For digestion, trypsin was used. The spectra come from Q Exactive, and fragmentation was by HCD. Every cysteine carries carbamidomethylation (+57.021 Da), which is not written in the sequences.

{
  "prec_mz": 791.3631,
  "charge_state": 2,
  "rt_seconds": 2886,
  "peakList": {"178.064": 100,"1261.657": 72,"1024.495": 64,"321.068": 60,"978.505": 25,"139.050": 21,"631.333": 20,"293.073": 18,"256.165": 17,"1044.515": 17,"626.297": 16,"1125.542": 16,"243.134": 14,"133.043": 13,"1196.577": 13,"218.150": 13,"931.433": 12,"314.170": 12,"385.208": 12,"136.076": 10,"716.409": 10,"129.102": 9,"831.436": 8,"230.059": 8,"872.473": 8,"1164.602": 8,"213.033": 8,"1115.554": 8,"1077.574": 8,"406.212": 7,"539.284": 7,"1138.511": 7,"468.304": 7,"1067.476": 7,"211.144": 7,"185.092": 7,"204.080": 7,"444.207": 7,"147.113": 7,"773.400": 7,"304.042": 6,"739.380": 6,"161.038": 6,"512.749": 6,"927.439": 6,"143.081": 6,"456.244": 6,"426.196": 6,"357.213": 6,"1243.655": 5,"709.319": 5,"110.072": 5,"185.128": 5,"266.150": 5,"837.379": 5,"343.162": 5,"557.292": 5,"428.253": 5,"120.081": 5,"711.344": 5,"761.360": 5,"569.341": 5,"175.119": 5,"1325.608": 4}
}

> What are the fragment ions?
{"147.11": "y1", "218.15": "y2", "569.34": "y5", "716.41": "y6", "831.44": "y7", "978.51": "y8", "1077.57": "y9", "539.28": "y9^2", "1164.60": "y10", "1261.66": "y11", "631.33": "y11^2", "711.34": "y12^2", "321.07": "b2", "129.10": "y1-H2O", "1243.66": "y11-H2O", "133.04": "a1", "293.07": "a2", "110.07": "immonium H", "120.08": "immonium F"}

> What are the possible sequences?
CCPSVFDFTHIAK (confidence 99%)

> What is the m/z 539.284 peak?
What appears at m/z 539.284 is y9^2, namely the last 9 residues (VFDFTHIAK), charge 2+.

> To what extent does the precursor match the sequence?
Expected m/z 791.3631; deviation 0.0 ppm.